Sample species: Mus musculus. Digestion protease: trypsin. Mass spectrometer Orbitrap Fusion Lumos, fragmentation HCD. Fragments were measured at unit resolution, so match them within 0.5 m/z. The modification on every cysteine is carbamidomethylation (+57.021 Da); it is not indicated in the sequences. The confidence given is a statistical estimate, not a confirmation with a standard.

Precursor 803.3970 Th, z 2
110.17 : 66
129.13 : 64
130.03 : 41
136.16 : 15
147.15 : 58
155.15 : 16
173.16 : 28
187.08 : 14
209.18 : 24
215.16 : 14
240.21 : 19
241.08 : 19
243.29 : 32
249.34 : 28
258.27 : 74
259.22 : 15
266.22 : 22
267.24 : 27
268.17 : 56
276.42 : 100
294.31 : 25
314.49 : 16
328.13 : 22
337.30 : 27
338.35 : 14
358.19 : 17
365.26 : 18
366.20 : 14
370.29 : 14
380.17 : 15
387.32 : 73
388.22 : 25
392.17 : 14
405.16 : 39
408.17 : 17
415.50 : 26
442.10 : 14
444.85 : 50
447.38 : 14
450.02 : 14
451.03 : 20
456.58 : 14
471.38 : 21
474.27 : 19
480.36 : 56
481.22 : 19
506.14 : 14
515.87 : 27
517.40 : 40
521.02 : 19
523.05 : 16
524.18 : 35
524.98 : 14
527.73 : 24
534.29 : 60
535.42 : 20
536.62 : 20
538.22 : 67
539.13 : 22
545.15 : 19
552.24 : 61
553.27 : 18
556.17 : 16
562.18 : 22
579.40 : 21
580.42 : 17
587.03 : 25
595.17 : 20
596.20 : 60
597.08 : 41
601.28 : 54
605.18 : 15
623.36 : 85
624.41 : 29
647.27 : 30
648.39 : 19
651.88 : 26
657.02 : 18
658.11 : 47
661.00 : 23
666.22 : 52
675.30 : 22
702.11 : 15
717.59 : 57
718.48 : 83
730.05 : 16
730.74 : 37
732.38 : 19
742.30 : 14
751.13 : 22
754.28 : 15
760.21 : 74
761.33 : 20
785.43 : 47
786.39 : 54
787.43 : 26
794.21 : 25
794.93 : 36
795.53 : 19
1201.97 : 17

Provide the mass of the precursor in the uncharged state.
The calculation (m/z − 1.00728) × 2 returns 1604.779 Da.

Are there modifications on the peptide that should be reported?
None.

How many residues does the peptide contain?
14 amino acid residues.

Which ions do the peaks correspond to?
y1+ +K: 147.15
y2+ +E: 276.42
y3+ +E: 405.16
y4+ +E: 534.29
y5+ +L: 647.27
y6+ +A: 718.48
y10++: 596.20
y11++ +E: 661.00
y12++ +L: 717.59
b2+ +AT: 173.16
b5+ +LEH: 552.24
b6+ +A: 623.36
b7+ +H: 760.21
b8++ +Q: 444.85
b9++ +A: 480.36
y1-H2O+: 129.13
b2-H2O+: 155.15
b3-H2O+: 268.17
b7-H2O+: 742.30
a3+: 258.27
H immonium: 110.17
y4+ isotope: 535.42
b5+ isotope: 553.27
b6+ isotope: 624.41
b7+ isotope: 761.33

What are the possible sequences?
{"ATLEHAHQALEEEK": "secure"}

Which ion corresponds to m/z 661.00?
It is y11++ at m/z 661.00: the last 11 residues (EHAHQALEEEK), charge 2+.